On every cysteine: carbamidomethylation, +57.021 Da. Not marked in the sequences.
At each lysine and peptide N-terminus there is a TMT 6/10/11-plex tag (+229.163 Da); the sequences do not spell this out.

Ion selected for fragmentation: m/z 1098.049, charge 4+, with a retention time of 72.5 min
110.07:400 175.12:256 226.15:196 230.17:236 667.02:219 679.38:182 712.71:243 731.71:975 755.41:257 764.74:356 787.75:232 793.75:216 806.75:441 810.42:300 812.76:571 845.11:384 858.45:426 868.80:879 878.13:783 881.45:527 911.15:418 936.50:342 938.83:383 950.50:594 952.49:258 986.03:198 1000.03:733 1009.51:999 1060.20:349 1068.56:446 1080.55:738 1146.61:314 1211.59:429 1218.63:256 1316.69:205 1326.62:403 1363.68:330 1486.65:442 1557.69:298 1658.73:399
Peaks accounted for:
mz,ion
110.07,imm(H)
175.12,y1
230.17,whole tag
667.02,b13+++
679.38,y5
712.71,b14+++
731.71,b15+++
764.74,b16+++
793.75,b17+++
810.42,y6
812.76,b18+++
845.11,b19+++
858.45,b5
878.13,b20+++
881.45,y7
911.15,b21+++
950.50,b12++
952.49,y8
1000.03,b13++
1009.51,y9
1060.20,b25+++
1068.56,b14++
1080.55,y10
1146.61,b16++
1211.59,y11
1218.63,b18++
1316.69,b20++
1326.62,y12
1486.65,y13
1557.69,y14
1658.73,y15
Peptide matches:
  IRDEDKESTFGYVHGVSGPVVTACDMAGAAMYELVR (very high)
Share of listed intensity explained: 80% | Backbone bonds with an ion: 22 of 35 | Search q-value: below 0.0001 | Source protein: V-type proton ATPase catalytic subunit A (Atp6v1a, P50516) | Residues: 9-44 | Observed mass: 4388.167 Da | Order not fixed by the main ion series: I1-D5, K6-Y12, Y32-V35

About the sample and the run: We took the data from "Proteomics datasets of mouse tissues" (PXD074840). This one is from Mus musculus. Sample details: strain: C57BL/6N; sex: male and female mixed in TMT set. The digestion used trypsin. Instrument and fragmentation method: Orbitrap Exploris 240, HCD.